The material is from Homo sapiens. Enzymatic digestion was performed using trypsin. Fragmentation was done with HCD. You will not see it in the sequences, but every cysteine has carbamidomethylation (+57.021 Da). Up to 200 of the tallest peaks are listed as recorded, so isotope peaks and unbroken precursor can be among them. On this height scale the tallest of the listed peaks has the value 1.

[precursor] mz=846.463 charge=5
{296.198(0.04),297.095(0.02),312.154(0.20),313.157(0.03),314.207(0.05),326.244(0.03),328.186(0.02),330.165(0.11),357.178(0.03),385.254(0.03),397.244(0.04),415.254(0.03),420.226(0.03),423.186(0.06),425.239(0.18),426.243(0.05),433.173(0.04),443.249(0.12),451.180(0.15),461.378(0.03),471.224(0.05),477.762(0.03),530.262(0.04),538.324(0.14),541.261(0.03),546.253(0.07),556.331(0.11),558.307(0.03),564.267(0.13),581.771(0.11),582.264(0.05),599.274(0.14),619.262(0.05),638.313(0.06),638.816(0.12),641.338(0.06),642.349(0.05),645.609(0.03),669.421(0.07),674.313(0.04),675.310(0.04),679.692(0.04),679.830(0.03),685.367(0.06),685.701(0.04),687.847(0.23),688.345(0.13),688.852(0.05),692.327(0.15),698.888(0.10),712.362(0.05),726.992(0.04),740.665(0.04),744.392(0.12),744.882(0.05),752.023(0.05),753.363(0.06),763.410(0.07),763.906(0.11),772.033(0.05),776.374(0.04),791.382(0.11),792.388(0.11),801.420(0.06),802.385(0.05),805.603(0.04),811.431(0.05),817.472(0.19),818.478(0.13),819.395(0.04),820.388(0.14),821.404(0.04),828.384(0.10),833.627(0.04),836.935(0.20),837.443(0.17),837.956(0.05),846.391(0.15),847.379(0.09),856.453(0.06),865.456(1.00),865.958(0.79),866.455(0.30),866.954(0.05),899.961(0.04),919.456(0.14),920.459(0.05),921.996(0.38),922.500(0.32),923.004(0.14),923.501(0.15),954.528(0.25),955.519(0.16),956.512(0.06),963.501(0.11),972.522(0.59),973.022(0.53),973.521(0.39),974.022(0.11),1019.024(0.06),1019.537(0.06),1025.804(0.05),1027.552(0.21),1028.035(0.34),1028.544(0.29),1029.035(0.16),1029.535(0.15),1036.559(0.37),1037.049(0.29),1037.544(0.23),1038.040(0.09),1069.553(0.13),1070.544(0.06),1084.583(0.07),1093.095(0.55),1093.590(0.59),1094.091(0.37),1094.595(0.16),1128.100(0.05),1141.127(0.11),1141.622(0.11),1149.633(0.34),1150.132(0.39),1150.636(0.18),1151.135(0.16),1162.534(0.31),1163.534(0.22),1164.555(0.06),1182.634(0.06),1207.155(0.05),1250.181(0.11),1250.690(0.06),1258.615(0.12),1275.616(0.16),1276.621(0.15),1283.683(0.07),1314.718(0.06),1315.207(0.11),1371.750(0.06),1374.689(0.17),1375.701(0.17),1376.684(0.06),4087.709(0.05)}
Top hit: SEAYLQQVQDLVILESIILQTLGFELTIDHPHTHVVK isolated at M+1, probable
Modified residues: none; Monoisotopic mass: 4226.2627 Da; Backbone bonds with an ion: 22 of 36; Source protein: Cyclin-T1 (CCNT1, O60563); Location: 123-159; Order not fixed by the main ion series: S1-Y4, Q9-D10, I13-I17, P31-K37
Fragment ions: 296.198 (int SII-H2O); 312.154 (int LES-H2O); 313.157 (int LES-H2O 13C); 314.207 (int SII); 326.244 (int LVI); 328.186 (int DLV); 330.165 (int LES); 357.178 (int QDL); 423.186 (a4); 433.173 (b4-H2O); 443.249 (int ILES); 451.180 (b4); 477.762 (y8^2); 546.253 (b5-H2O); 558.307 (y14^3); 564.267 (b5); 674.313 (b6-H2O); 692.327 (b6); 698.888 (y12^2); 763.410 (y13^2); 763.906 (y13^2 13C); 792.388 (a7); 802.385 (b7-H2O); 817.472 (y7); 818.478 (y7 13C); 820.388 (b7); 836.935 (y14^2); 837.443 (y14^2 13C); 856.453 (y15-H2O^2); 865.456 (y15^2); 865.958 (y15^2 13C); 866.455 (y15^2 13C2); 866.954 (y15^2 13C3); 919.456 (b8); 920.459 (b8 13C); 921.996 (y16^2); 922.500 (y16^2 13C); 923.004 (y16^2 13C2); 923.501 (y16^2 13C3); 954.528 (y8); 972.522 (y17^2); 973.022 (y17^2 13C); 973.521 (y17^2 13C2); 974.022 (y17^2 13C3); 1027.552 (y18-H2O^2); 1028.035 (y18-NH3^2); 1028.544 (y18-NH3^2 13C); 1036.559 (y18^2); 1069.553 (y9); 1084.583 (y19-NH3^2); 1093.095 (y19^2); 1093.590 (y19^2 13C); 1094.091 (y19^2 13C2); 1094.595 (y19^2 13C3); 1141.127 (y20-NH3^2); 1141.622 (y20-NH3^2 13C); 1149.633 (y20^2); 1150.132 (y20^2 13C); 1150.636 (y20^2 13C2); 1151.135 (y20^2 13C3); 1162.534 (b10); 1163.534 (b10 13C); 1182.634 (y10); 1275.616 (b11); 1276.621 (b11 13C); 1283.683 (y11); 1374.689 (b12); 1375.701 (b12 13C)